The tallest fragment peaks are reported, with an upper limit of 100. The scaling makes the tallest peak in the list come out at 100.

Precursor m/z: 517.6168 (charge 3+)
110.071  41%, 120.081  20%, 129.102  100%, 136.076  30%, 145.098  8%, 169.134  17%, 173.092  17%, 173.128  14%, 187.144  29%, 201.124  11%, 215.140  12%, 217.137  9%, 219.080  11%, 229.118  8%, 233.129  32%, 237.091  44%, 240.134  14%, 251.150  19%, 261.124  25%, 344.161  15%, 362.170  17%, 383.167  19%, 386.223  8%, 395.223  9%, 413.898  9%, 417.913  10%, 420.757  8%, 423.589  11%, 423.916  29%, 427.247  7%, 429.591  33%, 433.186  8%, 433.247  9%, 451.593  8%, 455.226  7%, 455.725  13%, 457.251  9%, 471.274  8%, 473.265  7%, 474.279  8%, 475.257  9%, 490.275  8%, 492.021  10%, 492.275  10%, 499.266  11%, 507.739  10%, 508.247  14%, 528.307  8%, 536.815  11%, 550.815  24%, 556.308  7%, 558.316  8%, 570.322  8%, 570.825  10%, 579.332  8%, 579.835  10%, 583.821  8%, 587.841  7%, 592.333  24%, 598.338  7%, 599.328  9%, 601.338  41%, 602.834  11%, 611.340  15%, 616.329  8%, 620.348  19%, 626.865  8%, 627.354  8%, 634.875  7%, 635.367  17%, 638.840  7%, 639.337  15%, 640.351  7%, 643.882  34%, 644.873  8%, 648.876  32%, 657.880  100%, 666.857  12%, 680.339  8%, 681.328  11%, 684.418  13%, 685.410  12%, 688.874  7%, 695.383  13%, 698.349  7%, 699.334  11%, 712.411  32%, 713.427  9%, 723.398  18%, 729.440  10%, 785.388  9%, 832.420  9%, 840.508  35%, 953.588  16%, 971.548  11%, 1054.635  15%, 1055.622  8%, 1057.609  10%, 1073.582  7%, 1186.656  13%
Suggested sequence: KEGRQIKPYTLMS
Assignment confidence: high
Monoisotopic mass: 1549.8286 Da | Share of listed intensity explained: 32% | From protein: Proteasome subunit beta type-3 (PSMB3, P49720) | Location: 77-89 | Species: Homo sapiens | Residues the ladder does not order: K1-R4, P8-Y9
Annotation: {"immonium Y": 136.08, "y2-H2O": 219.08, "y2": 237.09, "b2-H2O": 240.13, "internal PYT-H2O": 344.16, "internal PYT": 362.17, "b7 2+": 420.76, "b4": 471.27, "internal PYTL": 475.26, "b9 2+": 550.82, "b10-H2O 2+": 592.33, "b5": 599.33, "b10 2+": 601.34, "y11-NH3 2+": 638.84, "b11-H2O 2+": 648.88, "b11 2+": 657.88, "a6": 684.42, "b6-NH3": 695.38, "b6": 712.41, "b12 2+": 723.40, "b7": 840.51}

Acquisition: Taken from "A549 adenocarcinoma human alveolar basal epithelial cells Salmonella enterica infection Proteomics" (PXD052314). The study's record names Escherichia coli and Homo sapiens. Sample conditions: strain: A549; material: cells. A protease was not used on the sample before the peptides were measured. Which instrument and fragmentation? Orbitrap Exploris 480 and HCD.